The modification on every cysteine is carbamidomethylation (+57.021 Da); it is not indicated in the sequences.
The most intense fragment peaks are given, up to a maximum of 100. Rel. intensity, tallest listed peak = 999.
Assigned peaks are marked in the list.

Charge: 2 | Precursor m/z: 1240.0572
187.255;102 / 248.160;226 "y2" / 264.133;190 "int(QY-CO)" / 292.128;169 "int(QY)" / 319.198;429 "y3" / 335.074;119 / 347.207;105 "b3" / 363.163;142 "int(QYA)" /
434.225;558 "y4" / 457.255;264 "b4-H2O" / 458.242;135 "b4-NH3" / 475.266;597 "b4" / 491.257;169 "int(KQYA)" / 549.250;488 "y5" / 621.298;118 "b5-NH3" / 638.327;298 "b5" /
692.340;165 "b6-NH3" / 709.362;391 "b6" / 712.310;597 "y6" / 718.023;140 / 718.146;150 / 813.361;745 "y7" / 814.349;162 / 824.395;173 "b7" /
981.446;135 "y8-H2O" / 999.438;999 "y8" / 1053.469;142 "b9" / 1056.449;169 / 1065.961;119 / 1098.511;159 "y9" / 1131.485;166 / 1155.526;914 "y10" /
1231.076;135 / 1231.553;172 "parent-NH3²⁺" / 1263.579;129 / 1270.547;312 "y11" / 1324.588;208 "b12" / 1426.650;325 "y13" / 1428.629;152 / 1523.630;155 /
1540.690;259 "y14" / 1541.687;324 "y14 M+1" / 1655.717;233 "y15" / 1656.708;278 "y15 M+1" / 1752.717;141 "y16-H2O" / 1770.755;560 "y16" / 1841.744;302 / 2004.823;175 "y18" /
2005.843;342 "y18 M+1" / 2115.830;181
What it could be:
  AFKQYAN(deam)DNGVDGVWTYDDATK, possible, 55%
  AFKQYANDN(deam)GVDGVWTYDDATK, possible, 45%
The doubt is over which residue is modified.
Observed mass: 2478.100 Da

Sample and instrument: Biological source: Plasmodium berghei anka. The study seeks kinetochore and spindle assembly checkpoint proteins in apicomplexan parasites, which lack most canonical kinetochore components. Tagged candidate proteins in Plasmodium berghei were immunoprecipitated and their interacting partners identified by LC-MS/MS, leading to nine new apicomplexan kinetochore proteins. Recorded for this sample: strain: ANKA; extract: immunoprecipitation (on-bead digest). Instrument for these spectra: Q Exactive HF.